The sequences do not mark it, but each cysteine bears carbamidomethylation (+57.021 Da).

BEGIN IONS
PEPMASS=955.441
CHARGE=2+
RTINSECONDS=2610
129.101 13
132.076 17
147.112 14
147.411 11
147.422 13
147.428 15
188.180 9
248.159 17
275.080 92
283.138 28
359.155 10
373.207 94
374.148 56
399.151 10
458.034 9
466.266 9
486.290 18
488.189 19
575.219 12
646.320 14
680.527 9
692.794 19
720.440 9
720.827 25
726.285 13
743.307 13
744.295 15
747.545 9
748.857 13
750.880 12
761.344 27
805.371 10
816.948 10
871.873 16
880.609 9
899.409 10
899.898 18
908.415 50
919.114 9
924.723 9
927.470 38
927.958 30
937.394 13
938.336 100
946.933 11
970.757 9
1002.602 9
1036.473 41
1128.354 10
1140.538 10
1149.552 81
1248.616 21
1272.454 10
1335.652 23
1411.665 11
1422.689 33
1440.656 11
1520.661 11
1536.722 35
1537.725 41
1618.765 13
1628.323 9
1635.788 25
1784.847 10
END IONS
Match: NCVNSSVLQFDCLPEK
Assignment confidence: almost certain
Mods: only the fixed ones; Elemental formula: C80H128N22O28S2; Calculated monoisotopic mass: 1908.8710 Da; Bond coverage: 12 of 15; Stretches of unproven order: N1-C2, V7-L8, P14-E15
Peak identities: 147.11 is y(1) | 373.21 is y(3) | 486.29 is y(4) | 646.32 is y(5) | 761.34 is y(6) | 908.42 is y(7) | 1036.47 is y(8) | 1248.62 is y(10) | 1335.65 is y(11) | 1422.69 is y(12) | 1536.72 is y(13) | 1635.79 is y(14) | 275.08 is b(2) | 374.15 is b(3) | 488.19 is b(4) | 575.22 is b(5) | 129.10 is y(1)-H2O | 1618.77 is y(14)-NH3 | 743.31 is b(7)-H2O | 744.30 is b(7)-NH3 | 1520.66 is b(13)-NH3 | 946.93 is parent-NH3++ | 1537.73 is y(13) iso1

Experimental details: Experimental condition: run type: standard. Peptide fragmentation: HCD. These are synthetic peptides, not a digest.